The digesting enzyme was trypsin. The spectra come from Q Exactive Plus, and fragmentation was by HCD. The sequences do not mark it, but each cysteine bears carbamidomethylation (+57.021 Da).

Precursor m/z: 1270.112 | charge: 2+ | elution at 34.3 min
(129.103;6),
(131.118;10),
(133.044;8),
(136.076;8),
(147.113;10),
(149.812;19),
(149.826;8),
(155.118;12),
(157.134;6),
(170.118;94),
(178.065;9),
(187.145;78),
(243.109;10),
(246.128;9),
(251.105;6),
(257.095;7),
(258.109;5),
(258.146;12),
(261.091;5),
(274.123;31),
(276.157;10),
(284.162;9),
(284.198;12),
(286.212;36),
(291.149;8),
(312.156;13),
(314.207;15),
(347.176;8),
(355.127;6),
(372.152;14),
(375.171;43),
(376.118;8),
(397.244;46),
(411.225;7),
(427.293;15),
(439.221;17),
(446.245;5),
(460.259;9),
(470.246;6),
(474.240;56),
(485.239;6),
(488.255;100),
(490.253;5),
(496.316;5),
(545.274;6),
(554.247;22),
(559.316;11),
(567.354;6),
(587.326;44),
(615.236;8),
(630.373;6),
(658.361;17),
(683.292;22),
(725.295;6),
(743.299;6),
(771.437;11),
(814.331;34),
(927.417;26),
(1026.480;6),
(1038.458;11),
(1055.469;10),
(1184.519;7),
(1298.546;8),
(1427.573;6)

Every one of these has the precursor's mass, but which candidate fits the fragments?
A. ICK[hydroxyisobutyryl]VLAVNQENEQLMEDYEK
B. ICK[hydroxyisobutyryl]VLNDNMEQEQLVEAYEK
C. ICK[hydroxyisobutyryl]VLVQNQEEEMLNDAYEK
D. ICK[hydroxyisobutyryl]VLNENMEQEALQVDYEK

A = ICK[hydroxyisobutyryl]VLAVNQENEQLMEDYEK. Ion types: b and y; matched: 15 for A, 7 for B, 7 for C and 8 for D.

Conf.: 90%
Peak identities:
y1: 147.113
y2: 276.157
y3: 439.221
y4: 554.247
y5: 683.292
y6: 814.331
y7: 927.417
y8: 1055.469
y9: 1184.519
y10: 1298.546
y17²⁺: 1026.480
b2: 274.123
b3: 488.255
b4: 587.326
b6: 771.437
y1-H2O: 129.103
y2-H2O: 258.146
y8-NH3: 1038.458
b3-H2O: 470.246
a2: 246.128
a3: 460.259
int VLA: 284.198
int NQE: 372.152
int MED: 376.118
int K[hydroxyisobutyryl]VL: 427.293
int CK[hydroxyisobutyryl]V: 474.240
int NEQL: 485.239
C(cam) immonium: 133.044
Y immonium: 136.076